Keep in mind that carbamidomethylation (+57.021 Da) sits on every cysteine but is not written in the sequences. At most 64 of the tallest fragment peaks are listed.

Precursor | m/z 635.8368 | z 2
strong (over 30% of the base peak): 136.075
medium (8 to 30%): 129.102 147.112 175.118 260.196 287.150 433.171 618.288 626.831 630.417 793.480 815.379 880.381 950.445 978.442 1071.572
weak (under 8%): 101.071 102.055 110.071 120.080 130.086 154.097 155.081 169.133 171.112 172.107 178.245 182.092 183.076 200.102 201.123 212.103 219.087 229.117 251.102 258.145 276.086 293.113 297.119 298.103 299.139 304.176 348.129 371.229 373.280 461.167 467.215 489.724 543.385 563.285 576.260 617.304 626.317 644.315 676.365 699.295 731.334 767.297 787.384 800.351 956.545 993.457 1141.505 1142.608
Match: QADYYSGLILK
Match confidence: 99%
Modified residues: none
Calculated mass: 1269.6605 Da
Error: -1.1 ppm
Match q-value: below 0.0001
Precursor neutral mass: 1269.659 Da
Explained peaks: y1 147.112, y2 260.196, y3 373.280, y5 543.385, y6 630.417, y7 793.480, y8 956.545, y9 1071.572, y10 1142.608, b2 200.102, y1-H2O 129.102, y1-NH3 130.086, b2-H2O 182.092, b2-NH3 183.076, b3-H2O 297.119, b3-NH3 298.103, b4-NH3 461.167, b7-H2O 767.297, b8-H2O 880.381, b9-H2O 993.457, a1 101.071, a2 172.107, prec-H2O++ 626.831, GL internal 171.112, YS internal 251.102, SGL internal 258.145, SGLI internal 371.229, immonium Y 136.075

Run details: In terms of species, the sample is from Prevotella intermedia ATCC 25611 = DSM 20706. Experimental condition: strain: ATCC 25611. The digestion used trypsin. Spectra were acquired on Orbitrap Fusion Lumos.